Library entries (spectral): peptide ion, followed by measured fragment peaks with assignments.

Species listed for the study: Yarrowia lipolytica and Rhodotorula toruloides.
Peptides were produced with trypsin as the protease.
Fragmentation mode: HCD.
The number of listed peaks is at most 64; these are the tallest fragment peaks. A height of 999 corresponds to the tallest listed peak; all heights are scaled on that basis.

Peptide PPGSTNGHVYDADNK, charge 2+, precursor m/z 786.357
121.1022	43	?
129.1008	193	y1-H2O
172.3521	65	?
178.3128	87	?
181.5764	60	?
220.7628	60	?
226.1164	98	?
244.8757	69	?
261.1539	571	y2
323.1316	90	?
374.6667	106	b8^2+
376.1817	120	y3
447.2169	323	y4
562.2426	86	y5
563.2518	136	b11^2+
656.2785	384	b13^2+
656.7579	76	?
680.2983	82	y13-H2O^2+
689.3003	169	y13^2+
713.3019	187	b14^2+
713.7935	242	?
722.3223	128	?
725.3033	313	y6
729.3152	162	y14-NH3^2+
737.8280	999	y14^2+
738.3179	76	?
748.3275	180	b8
750.3461	117	?
768.8326	207	?
777.3486	522	precursor-H2O^2+
777.8408	739	precursor-NH3^2+
824.3661	80	y7
847.4002	334	b9
1010.4667	187	b10
1125.4875	404	b11
1196.5160	141	b12
1214.5231	94	?
1311.5498	503	b13
1377.5818	115	y13
1425.6094	99	b14
1426.5825	79	?
How sure: near certain

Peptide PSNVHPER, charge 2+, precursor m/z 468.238
110.0706	147	imm(H)
116.0700	21	?
129.1018	19	?
157.0964	171	a2
167.0807	33	b2-H2O
175.1182	255	y1
178.3118	29	?
178.3275	40	?
185.0912	148	b2
185.1091	33	?
186.1217	24	?
190.0962	41	?
202.0819	65	internal SN
217.6340	20	?
223.1545	94	?
235.1195	33	internal HP
251.1510	44	?
269.6395	99	y4^2+
272.1720	23	?
281.1238	151	b3-H2O
299.1348	344	b3
304.1608	26	y2
306.1115	22	?
319.1754	32	y5^2+
351.1761	23	internal NVH
370.2081	233	a4
376.1954	232	y6^2+
384.1850	34	y3-NH3
398.2028	172	b4
401.2139	999	y3
410.2185	23	?
410.7065	112	y7-H2O^2+
411.2012	33	y7-NH3^2+
415.6976	47	?
419.7119	490	y7^2+
424.7045	146	?
438.2158	42	?
449.8301	33	?
450.2260	41	?
450.7212	22	?
459.2319	151	precursor-H2O^2+
459.7251	128	precursor-NH3^2+
490.2413	47	?
492.5239	22	?
507.2677	159	a5
517.2507	46	b5-H2O
520.2607	30	y4-H2O
521.2498	36	y4-NH3
533.2744	37	?
535.2617	252	b5
538.2738	942	y4
548.2578	30	?
567.7923	26	?
576.7927	298	?
633.3323	163	?
637.3417	296	y5
751.3841	492	y6
761.3618	39	b7
820.4042	55	y7-H2O
821.3827	28	y7-NH3
830.3892	27	?
838.4161	796	y7
848.3961	71	?
849.3849	175	?
How sure: near certain

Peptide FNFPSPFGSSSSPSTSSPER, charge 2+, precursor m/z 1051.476
111.8434	24	?
115.8021	25	?
120.0798	114	imm(F)
129.9615	31	?
136.0751	61	?
155.1705	38	?
167.0813	44	internal PS-H2O
175.1179	51	y1
178.3174	186	?
185.0918	41	internal PS
217.1321	59	internal FP-CO
234.1212	69	a2
240.5500	40	?
245.0908	52	b2-NH3
245.1287	75	internal FP
251.4396	37	?
262.1176	453	b2
288.2058	43	?
303.1903	43	?
304.5506	47	?
327.1329	113	?
344.2003	63	?
401.2134	145	y3
408.1975	55	?
409.1861	223	b3
458.1743	160	?
488.2443	63	y4
571.2584	70	?
575.2775	72	y5
593.2786	57	?
716.8525	65	?
755.3440	552	y15^2+
789.8423	46	?
798.8500	98	y16^2+
816.3464	53	?
838.3851	107	y17-H2O^2+
847.3859	999	y17^2+
860.4103	398	y8
920.9191	633	y18^2+
947.4370	105	y9
1034.4775	206	y10
1042.4717	54	precursor-H2O^2+
1121.5042	230	y11
1208.5238	133	y12
1265.5565	387	y13
1266.5830	55	?
1332.4843	53	?
1412.6385	72	y14
1432.6794	754	?
1509.6805	495	y15
1596.6980	150	y16
1693.7650	300	y17
How sure: near certain